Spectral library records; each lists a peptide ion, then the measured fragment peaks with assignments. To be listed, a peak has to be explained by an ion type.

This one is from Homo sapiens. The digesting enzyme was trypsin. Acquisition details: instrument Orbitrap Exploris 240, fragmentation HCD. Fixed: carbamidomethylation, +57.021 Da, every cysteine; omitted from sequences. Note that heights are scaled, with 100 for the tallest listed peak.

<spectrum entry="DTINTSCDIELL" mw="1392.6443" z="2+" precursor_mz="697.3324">
<peak_mz>189.087 199.072 217.081 245.186 312.155 330.168 358.162 363.098 389.150 444.208 476.184 527.244 528.234 545.259 614.281 889.338 890.326 907.343 1003.418</peak_mz>
<ab>24 19 39 100 51 15 18 27 17 11 14 20 11 35 22 28 24 50 13</ab>
<label>"a2" "b2-H2O" "b2" "y2" "b3-H2O" "b3" "DIE internal" "SCD internal" "CDI internal" "b4" "SCDI internal" "b5-H2O" "b5-NH3" "b5" "b6-H2O" "b8-H2O" "b8-NH3" "b8" "b9-NH3"</label>
</spectrum>
Assignment confidence: firm, 99%